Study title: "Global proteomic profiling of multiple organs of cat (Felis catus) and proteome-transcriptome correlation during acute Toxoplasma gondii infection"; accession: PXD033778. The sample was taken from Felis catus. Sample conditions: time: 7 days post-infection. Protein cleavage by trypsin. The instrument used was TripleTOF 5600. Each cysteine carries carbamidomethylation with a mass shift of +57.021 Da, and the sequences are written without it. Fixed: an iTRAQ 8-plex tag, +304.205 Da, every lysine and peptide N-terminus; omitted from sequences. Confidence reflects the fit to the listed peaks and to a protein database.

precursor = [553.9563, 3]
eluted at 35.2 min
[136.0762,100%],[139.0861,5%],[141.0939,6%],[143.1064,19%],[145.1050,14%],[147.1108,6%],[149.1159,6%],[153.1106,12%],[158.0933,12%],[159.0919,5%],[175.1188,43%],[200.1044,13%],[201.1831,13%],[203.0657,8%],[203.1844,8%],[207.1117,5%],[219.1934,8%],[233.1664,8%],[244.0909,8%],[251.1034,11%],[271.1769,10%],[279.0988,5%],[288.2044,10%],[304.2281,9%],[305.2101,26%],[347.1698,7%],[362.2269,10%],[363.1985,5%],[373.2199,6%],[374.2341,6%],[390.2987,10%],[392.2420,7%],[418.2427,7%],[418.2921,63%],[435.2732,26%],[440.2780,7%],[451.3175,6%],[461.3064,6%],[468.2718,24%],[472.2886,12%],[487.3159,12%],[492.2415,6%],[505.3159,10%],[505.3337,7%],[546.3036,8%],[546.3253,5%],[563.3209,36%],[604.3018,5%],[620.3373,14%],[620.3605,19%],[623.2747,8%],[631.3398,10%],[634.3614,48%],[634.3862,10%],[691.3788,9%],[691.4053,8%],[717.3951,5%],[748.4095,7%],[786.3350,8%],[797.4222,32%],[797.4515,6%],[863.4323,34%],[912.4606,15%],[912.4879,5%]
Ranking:
* LSDQDYAQFIR [99%]
Modified residues: only the fixed ones; Error: -6.0 ppm; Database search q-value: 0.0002; Source protein: Mitochondrial ribosomal protein S9 (MRPS9, A0ABI7VZL7); Species: Felis catus; Measured neutral mass: 1658.847 Da; Order not fixed by the main ion series: none
Peak annotations: 175.1188 = y(1); 288.2044 = y(2); 435.2732 = y(3); 563.3209 = y(4); 634.3614 = y(5); 797.4222 = y(6); 912.4606 = y(7); 418.2921 = b(1); 505.3337 = b(2); 620.3605 = b(3); 748.4095 = b(4); 863.4323 = b(5); 158.0933 = y(1)-NH3; 271.1769 = y(2)-NH3; 418.2427 = y(3)-NH3; 546.3036 = y(4)-NH3; 487.3159 = b(2)-H2O; 390.2987 = a(1); 200.1044 = int. AQ; 203.0657 = int. SD; 244.0909 = int. DQ; 251.1034 = int. DY-CO; 279.0988 = int. DY; 347.1698 = int. AQF; 136.0762 = Y immonium; 305.2101 = whole tag